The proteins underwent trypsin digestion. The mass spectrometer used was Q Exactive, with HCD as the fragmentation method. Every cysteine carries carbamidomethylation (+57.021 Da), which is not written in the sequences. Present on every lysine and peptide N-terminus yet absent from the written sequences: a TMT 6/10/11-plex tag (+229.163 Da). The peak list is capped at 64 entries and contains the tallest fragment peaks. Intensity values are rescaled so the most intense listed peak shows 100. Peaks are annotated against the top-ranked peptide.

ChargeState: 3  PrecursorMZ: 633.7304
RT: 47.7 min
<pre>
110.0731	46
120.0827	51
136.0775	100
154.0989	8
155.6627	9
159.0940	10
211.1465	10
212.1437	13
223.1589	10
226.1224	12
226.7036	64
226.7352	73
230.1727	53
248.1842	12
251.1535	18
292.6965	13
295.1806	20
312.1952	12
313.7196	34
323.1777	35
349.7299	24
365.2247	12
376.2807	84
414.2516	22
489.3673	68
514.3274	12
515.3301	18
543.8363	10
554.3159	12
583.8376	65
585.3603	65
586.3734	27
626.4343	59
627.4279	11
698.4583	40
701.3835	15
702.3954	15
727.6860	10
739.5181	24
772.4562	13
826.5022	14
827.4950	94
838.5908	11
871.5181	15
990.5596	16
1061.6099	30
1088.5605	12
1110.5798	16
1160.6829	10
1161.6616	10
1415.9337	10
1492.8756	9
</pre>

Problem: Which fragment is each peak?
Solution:
136.0775,immonium Y
827.4950,b7+
376.2807,y1+
489.3673,y2+
585.3603,b5+
626.4343,y3+
230.1727,intact tag
110.0731,immonium H
698.4583,b6+
313.7196,y3++
1061.6099,b9+
586.3734,b5+ 13C
739.5181,y4+
251.1535,int LH
990.5596,b8+
514.3274,b4+
627.4279,y3+ 13C
838.5908,y5+
1160.6829,b10+
223.1589,int LH-CO

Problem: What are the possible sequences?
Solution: GVGAAIEYAVLHLK (confident)

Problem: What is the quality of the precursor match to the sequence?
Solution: m/z calculated: 633.7204. Resulting error: +15.7 ppm.

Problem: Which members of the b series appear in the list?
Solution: b4, b5, b6, b7, b8, b9 and b10.

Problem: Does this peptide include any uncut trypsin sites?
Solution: Missed cleavages: none.